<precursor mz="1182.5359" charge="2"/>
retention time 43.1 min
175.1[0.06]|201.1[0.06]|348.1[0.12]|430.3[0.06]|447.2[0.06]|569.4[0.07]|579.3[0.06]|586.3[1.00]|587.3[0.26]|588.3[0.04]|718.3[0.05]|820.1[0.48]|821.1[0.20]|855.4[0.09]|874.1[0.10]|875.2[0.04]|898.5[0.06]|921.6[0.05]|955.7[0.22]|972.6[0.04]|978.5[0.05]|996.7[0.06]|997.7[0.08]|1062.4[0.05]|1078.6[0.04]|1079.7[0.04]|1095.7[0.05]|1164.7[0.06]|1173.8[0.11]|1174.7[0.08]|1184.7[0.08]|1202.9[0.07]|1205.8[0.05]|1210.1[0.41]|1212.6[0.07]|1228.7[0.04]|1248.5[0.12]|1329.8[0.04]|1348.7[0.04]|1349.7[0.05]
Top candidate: SSSEITLSECDVEEPGDPRGTR
Probability correct: 0.90
PTMs: none | Elemental formula: C94H154N28O41S | Theoretical neutral mass: 2363.0547 Da | Error: +1.1 ppm | Backbone bonds with an ion: 4 of 21 | Protein's organism: Mus musculus
Peak assignments: 569.4 y5-17, 586.3 y5, 718.3 b7, 855.4 y8, 978.5 y18-18^2, 1173.8 parent-18^2, 1212.6 y11

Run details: The origin of the sample is Mus musculus. The sample: strain: TX1072 female embryonic stem cell line or derived clone; material: embryonic stem cell nuclear extract; extract: anti-FLAG immunoprecipitation, on-bead digest. The protease here was trypsin. Instrument: Orbitrap Fusion (fragmentation by HCD). The fragment scans are low resolution (about ±0.5 m/z).